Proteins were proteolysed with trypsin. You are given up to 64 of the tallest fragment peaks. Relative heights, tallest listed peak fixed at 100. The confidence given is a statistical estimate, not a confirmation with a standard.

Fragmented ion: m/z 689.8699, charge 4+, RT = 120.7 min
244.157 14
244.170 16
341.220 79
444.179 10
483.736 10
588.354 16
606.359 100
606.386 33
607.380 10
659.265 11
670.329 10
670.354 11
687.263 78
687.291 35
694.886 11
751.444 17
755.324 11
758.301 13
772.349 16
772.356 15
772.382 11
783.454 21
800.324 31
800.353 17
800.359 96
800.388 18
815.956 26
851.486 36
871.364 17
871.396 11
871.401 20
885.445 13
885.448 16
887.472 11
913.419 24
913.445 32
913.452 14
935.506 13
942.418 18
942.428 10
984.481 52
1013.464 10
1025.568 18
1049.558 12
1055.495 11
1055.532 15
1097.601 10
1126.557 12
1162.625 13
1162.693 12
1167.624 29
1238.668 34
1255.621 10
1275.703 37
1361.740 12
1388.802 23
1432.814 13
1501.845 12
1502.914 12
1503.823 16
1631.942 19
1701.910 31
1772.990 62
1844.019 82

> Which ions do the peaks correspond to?
y2 244.170
y3 341.220
b4 444.179
b10-H2O^2+ 483.736
y6 606.359
b7 687.263
y13^2+ 694.886
y14^2+ 751.444
a8 772.356
b8 800.353
y15^2+ 815.956
y16^2+ 851.486
a9 885.445
b9 913.445
b10 984.481
y10 1049.558
b11 1055.495
b12 1126.557
y11 1162.625
y12 1275.703
y13 1388.802
y14 1501.845
y17 1772.990
y18 1844.019

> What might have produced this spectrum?
GDRDGGELLAAAELLLLDGRDPPAPPK (confidence 99%)

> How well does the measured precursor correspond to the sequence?
theoretical_mz=689.8699; error=0.0 ppm.

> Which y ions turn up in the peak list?
y2, y3, y6, y10, y11, y12, y13, y14, y15, y16, y17 and y18.